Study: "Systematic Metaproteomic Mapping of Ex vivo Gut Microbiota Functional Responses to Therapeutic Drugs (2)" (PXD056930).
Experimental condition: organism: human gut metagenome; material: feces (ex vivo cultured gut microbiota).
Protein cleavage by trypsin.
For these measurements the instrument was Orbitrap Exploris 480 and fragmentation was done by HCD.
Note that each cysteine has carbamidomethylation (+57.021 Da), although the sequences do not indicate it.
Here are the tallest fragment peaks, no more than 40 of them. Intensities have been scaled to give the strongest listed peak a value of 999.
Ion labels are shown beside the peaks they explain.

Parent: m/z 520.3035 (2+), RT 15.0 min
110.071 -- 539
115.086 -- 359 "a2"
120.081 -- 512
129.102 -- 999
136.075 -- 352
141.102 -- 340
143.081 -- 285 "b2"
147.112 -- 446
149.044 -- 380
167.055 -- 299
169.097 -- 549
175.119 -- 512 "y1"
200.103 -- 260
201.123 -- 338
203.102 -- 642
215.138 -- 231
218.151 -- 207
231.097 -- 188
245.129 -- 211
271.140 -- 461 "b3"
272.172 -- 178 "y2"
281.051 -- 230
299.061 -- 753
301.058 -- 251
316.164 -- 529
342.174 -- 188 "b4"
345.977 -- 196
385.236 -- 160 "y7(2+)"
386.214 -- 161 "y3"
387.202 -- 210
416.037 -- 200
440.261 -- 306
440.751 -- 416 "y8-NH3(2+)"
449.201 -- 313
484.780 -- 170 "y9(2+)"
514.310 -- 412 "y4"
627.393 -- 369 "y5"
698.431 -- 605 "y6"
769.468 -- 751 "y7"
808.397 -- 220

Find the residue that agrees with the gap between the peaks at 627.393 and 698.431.
Spacing 71.038 -> alanine (A), residue mass 71.037.

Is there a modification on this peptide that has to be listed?
No, none to report.

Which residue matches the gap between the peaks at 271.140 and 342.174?
gap=71.034; residue=alanine (A); residue mass=71.037

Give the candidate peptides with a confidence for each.
- AAQAAIKNPR 99%

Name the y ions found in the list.
y1, y2, y3, y4, y5, y6, y7 and y9.

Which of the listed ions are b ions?
b2, b3 and b4.

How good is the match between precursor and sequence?
We calculate m/z 520.3040, so the error is -0.9 ppm.

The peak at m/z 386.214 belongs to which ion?
Assignment for m/z 386.214: y3, i.e. the last 3 residues (NPR), charge 1+.